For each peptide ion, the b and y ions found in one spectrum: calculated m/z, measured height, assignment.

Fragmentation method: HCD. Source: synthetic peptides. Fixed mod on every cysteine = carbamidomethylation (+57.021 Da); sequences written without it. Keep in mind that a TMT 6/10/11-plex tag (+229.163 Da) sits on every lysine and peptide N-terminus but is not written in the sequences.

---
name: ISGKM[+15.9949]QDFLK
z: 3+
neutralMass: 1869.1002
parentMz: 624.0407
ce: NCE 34
mz: [343.254, 376.276, 422.786, 430.286, 489.360, 617.847, 636.428, 747.923, 751.455, 764.434]
intensity: [0.400, 0.400, 0.200, 0.200, 0.200, 0.700, 1.000, 0.100, 0.200, 0.300]
ann: ["b1", "y1", "b4^2+", "b2", "y2", "b7^2+", "y3", "b9^2+", "y4", "y9^2+"]

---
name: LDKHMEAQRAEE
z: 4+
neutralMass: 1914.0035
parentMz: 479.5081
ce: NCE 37
mz: [148.060, 318.204, 343.254, 361.884, 404.899, 408.273, 428.578, 458.281, 471.264, 476.803, 486.584, 504.241, 523.297, 542.323, 550.743, 589.991, 606.844, 632.300, 642.363, 703.337, 706.392, 832.380, 963.420]
intensity: [0.050, 0.150, 0.030, 0.020, 0.130, 0.770, 0.030, 0.290, 0.020, 1.000, 0.040, 0.040, 0.040, 0.040, 0.010, 0.040, 0.030, 0.080, 0.020, 0.330, 0.010, 0.250, 0.080]
ann: ["y1", "b4^3+", "b1", "b5^3+", "b6^3+", "b3^2+", "b7^3+", "b2", "b8^3+", "b4^2+", "y10^3+", "y4", "b9^3+", "b5^2+", "y9^2+", "b11^3+", "b6^2+", "y5", "b7^2+", "y6", "b8^2+", "y7", "y8"]

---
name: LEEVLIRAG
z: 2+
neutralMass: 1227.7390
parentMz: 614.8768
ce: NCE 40
mz: [147.076, 303.178, 343.254, 416.262, 472.297, 529.346, 541.842, 601.339, 628.414, 700.408, 757.457, 813.492, 886.499, 926.576]
intensity: [0.090, 0.170, 0.440, 0.120, 0.280, 0.120, 0.330, 0.820, 0.350, 1.000, 0.270, 0.730, 0.300, 0.150]
ann: ["y2", "y3", "b1", "y4", "b2", "y5", "b7^2+", "b3", "y6", "b4", "y7", "b5", "y8", "b6"]

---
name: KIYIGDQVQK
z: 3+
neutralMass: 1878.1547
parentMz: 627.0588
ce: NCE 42
mz: [294.218, 350.760, 376.276, 432.291, 488.833, 504.334, 517.344, 574.858, 587.428, 603.403, 638.887, 688.421, 700.512, 731.461, 846.488, 863.576, 903.510, 976.660, 1016.594, 1033.681, 1148.708, 1179.657, 1276.767, 1292.741, 1375.835]
intensity: [0.370, 0.470, 0.540, 0.800, 0.190, 0.640, 0.110, 1.000, 0.260, 0.260, 0.340, 0.060, 0.120, 0.210, 0.060, 0.150, 0.230, 0.050, 0.070, 0.020, 0.150, 0.060, 0.060, 0.030, 0.020]
ann: ["b1^2+", "b2^2+", "y1", "b3^2+", "b4^2+", "y2", "b5^2+", "b6^2+", "b1", "y3", "b7^2+", "b8^2+", "b2", "y4", "y5", "b3", "y6", "b4", "y7", "b5", "b6", "y8", "b7", "y9", "b8"]

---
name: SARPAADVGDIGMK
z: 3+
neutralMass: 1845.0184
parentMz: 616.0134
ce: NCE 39
mz: [272.674, 317.202, 376.276, 388.239, 392.237, 449.751, 499.285, 507.316, 527.796, 544.340, 564.338, 585.309, 641.851, 670.362, 677.422, 765.419, 792.449, 849.470, 898.494, 948.539, 1063.566, 1169.611]
intensity: [0.090, 0.040, 0.240, 0.030, 0.020, 1.000, 0.030, 0.110, 0.070, 0.040, 0.510, 0.840, 0.030, 0.130, 0.330, 0.030, 0.060, 0.150, 0.140, 0.170, 0.030, 0.150]
ann: ["b3^2+", "b1", "y1", "b2", "b6^2+", "b7^2+", "b8^2+", "y2", "b9^2+", "b3", "y3", "b10^2+", "b11^2+", "b12^2+", "y4", "y13^2+", "y5", "y6", "b7", "y7", "y8", "b10"]

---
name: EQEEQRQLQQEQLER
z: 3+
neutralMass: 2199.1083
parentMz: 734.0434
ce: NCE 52
mz: [175.119, 304.162, 359.213, 417.246, 487.271, 515.262, 545.304, 579.291, 616.314, 635.833, 674.347, 699.862, 745.357, 763.892, 802.405, 828.413, 873.415, 930.464, 1013.506, 1029.516, 1043.548, 1171.607]
intensity: [1.000, 0.140, 0.550, 0.070, 0.410, 0.120, 0.100, 0.070, 0.300, 0.030, 0.040, 0.040, 0.150, 0.010, 0.040, 0.010, 0.070, 0.030, 0.020, 0.010, 0.030, 0.020]
ann: ["y1", "y2", "b1", "y3", "b2", "b6^2+", "y4", "b7^2+", "b3", "b8^2+", "y5", "b9^2+", "b4", "b10^2+", "y6", "b11^2+", "b5", "y7", "b14^2+", "b6", "y8", "y9"]

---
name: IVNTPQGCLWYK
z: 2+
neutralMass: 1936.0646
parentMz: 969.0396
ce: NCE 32
mz: [343.254, 376.276, 442.323, 539.339, 556.366, 640.837, 657.413, 691.360, 725.418, 754.466, 797.916, 838.502, 882.525, 939.546, 998.533, 1055.555, 1099.577, 1183.613, 1212.661, 1280.666, 1381.714, 1398.740, 1495.756, 1561.803, 1594.825]
intensity: [0.920, 0.660, 0.630, 0.600, 0.670, 0.140, 0.860, 0.040, 0.460, 0.010, 0.010, 0.180, 0.120, 0.070, 0.110, 0.280, 0.160, 0.080, 0.200, 1.000, 0.190, 0.150, 0.290, 0.110, 0.250]
ann: ["b1", "y1", "b2", "y2", "b3", "y8^2+", "b4", "y9^2+", "y3", "b5", "y11^2+", "y4", "b6", "b7", "y5", "y6", "b8", "y7", "b9", "y8", "y9", "b10", "y10", "b11", "y11"]

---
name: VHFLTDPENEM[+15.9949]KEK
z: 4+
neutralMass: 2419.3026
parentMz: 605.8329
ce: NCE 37
mz: [233.652, 307.187, 329.239, 363.729, 376.276, 414.252, 431.792, 466.298, 471.766, 493.602, 505.318, 520.292, 569.831, 613.366, 626.852, 691.374, 726.450, 739.900, 797.413, 827.498, 847.937, 904.479, 942.525]
intensity: [0.170, 0.440, 0.170, 0.120, 0.110, 0.040, 0.060, 1.000, 0.260, 0.150, 0.130, 0.020, 0.070, 0.330, 0.190, 0.090, 0.080, 0.490, 0.070, 0.030, 0.090, 0.010, 0.130]
ann: ["b2^2+", "b3^2+", "b1", "b4^2+", "y1", "b5^2+", "y3^2+", "b2", "b6^2+", "y8^3+", "y2", "b7^2+", "y5^2+", "b3", "y6^2+", "y7^2+", "b4", "y8^2+", "y9^2+", "b5", "y10^2+", "y11^2+", "b6"]

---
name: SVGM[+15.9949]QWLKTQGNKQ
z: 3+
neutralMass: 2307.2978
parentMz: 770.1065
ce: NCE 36
mz: [147.076, 317.202, 416.271, 473.292, 504.334, 618.377, 620.328, 631.385, 675.399, 687.927, 702.907, 753.431, 780.967, 803.457, 817.460, 844.996, 904.505, 934.465, 947.024, 1261.763, 1374.847]
intensity: [0.059, 1.000, 0.647, 0.471, 0.353, 0.177, 0.118, 0.588, 0.824, 0.412, 0.294, 0.118, 0.353, 0.529, 0.118, 0.294, 0.765, 0.118, 0.059, 0.177, 0.118]
ann: ["y1", "b1", "b2", "b3", "y2", "y3", "b4", "y7^2+", "y4", "y8^2+", "b8^2+", "b9^2+", "y9^2+", "y5", "b10^2+", "y10^2+", "y6", "b6", "y12^2+", "y7", "y8"]

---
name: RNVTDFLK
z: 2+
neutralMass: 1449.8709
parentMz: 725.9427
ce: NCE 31
mz: [376.276, 386.271, 636.428, 815.457, 1065.614]
intensity: [0.375, 0.125, 0.875, 1.000, 0.125]
ann: ["y1", "b1", "y3", "b5", "y7"]

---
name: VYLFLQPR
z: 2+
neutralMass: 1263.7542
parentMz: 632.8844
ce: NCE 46
mz: [175.119, 272.172, 329.239, 400.230, 492.302, 513.314, 605.386, 660.383, 752.454, 773.467, 865.539, 936.530]
intensity: [0.350, 0.480, 0.690, 0.070, 0.980, 0.090, 1.000, 0.090, 0.410, 0.070, 0.040, 0.110]
ann: ["y1", "y2", "b1", "y3", "b2", "y4", "b3", "y5", "b4", "y6", "b5", "y7"]

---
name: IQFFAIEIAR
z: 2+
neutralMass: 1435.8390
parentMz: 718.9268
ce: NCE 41
mz: [175.119, 246.156, 343.254, 359.240, 471.313, 488.283, 601.367, 618.381, 672.404, 765.450, 819.472, 836.487, 949.571, 966.541, 1078.613, 1094.599, 1191.698]
intensity: [1.000, 0.160, 0.570, 0.450, 0.600, 0.100, 0.090, 0.570, 0.170, 0.550, 0.210, 0.890, 0.260, 0.210, 0.300, 0.320, 0.020]
ann: ["y1", "y2", "b1", "y3", "b2", "y4", "y5", "b3", "y6", "b4", "y7", "b5", "b6", "y8", "b7", "y9", "b8"]

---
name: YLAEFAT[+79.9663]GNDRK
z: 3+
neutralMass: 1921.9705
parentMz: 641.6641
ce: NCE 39
mz: [266.692, 324.206, 376.276, 393.234, 409.738, 506.318, 532.377, 577.355, 706.397, 818.468, 853.466, 924.503]
intensity: [0.720, 0.070, 1.000, 0.800, 0.510, 0.530, 0.120, 0.510, 0.990, 0.060, 0.290, 0.100]
ann: ["y2^2+", "y3^2+", "y1", "b1", "y5^2+", "b2", "y2", "b3", "b4", "y5", "b5", "b6"]